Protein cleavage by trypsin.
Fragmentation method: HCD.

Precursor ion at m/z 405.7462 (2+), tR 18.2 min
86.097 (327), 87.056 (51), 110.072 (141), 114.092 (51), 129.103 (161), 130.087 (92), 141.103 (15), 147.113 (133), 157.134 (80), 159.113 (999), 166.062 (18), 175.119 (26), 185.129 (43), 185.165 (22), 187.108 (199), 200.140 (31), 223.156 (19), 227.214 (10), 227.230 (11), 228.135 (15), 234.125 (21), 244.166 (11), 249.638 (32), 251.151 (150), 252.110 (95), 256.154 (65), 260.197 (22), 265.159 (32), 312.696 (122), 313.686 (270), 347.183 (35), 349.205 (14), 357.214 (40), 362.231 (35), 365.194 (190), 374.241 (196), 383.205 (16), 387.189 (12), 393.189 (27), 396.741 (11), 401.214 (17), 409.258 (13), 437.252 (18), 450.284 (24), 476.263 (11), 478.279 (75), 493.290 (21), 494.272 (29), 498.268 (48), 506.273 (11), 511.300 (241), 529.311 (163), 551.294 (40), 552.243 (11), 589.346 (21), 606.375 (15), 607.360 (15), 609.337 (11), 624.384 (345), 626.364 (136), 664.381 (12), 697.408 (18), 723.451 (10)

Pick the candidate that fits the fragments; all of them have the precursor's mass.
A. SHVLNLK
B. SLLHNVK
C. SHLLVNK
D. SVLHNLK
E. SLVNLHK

D

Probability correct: 0.99
Peak identities:
ion	m/z
Imm-L/I	86.097
Imm-N	87.056
Imm-H	110.072
y1-H2O	129.103
y1-NH3	130.087
y1	147.113
a2	159.113
b2	187.108
internal NL-CO	200.140
internal LH-CO	223.156
internal NL	228.135
internal LH	251.151
internal HN	252.110
y4 2+	256.154
y2	260.197
y5 2+	312.696
y3-NH3	357.214
y6 2+	362.231
internal LHN	365.194
y3	374.241
precursor-H2O 2+	396.741
a4	409.258
b4	437.252
internal LHNL	478.279
y4-H2O	493.290
y4-NH3	494.272
y4	511.300
b5	551.294
y5-NH3	607.360
y5	624.384
b6	664.381
y6	723.451